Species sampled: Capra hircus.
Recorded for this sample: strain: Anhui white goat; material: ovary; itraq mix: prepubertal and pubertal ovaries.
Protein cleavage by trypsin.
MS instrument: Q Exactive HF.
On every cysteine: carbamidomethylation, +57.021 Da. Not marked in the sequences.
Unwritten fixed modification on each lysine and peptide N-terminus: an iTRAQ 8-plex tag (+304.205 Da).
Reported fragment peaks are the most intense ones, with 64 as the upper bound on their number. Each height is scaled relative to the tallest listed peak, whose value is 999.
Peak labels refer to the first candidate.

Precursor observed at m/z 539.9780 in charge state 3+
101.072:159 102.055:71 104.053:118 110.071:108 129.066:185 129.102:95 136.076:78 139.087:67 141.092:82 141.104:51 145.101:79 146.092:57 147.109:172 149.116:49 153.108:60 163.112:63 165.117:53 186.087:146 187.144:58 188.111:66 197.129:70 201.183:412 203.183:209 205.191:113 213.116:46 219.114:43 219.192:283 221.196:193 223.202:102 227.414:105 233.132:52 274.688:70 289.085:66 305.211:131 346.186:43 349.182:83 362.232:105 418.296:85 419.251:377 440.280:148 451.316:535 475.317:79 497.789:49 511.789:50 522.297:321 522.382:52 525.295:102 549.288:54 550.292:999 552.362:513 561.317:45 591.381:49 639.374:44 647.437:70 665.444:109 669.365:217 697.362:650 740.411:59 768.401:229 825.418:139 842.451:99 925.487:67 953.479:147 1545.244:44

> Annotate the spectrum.
| m/z | ion |
|---|---|
| 451.316 | y1 |
| 552.362 | y2 |
| 665.444 | y3 |
| 362.232 | b1 |
| 419.251 | b2 |
| 550.292 | b3 |
| 697.362 | b4 |
| 768.401 | b5 |
| 825.418 | b6 |
| 953.479 | b7 |
| 647.437 | y3-H2O |
| 522.297 | a3 |
| 669.365 | a4 |
| 925.487 | a7 |
| 129.066 | internal AG |
| 186.087 | internal GQ |
| 219.114 | internal FA |
| 101.072 | immonium Q |
| 104.053 | immonium M |
| 305.211 | whole tag |

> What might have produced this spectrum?
- GGMFAGQLTK: 0.99

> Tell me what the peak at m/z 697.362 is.
m/z 697.362 is assigned as b4, that is, the first 4 residues (GGMF), charge 1+.

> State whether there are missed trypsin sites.
There are none.

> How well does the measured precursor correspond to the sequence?
That is an error of -3.0 ppm, since the calculated m/z is 539.9796.

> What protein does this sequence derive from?
Lysophosphatidic acid phosphatase type 6 (A0A8C2NDT1), residues 285 to 294 (other genes whose proteins hold it: 3).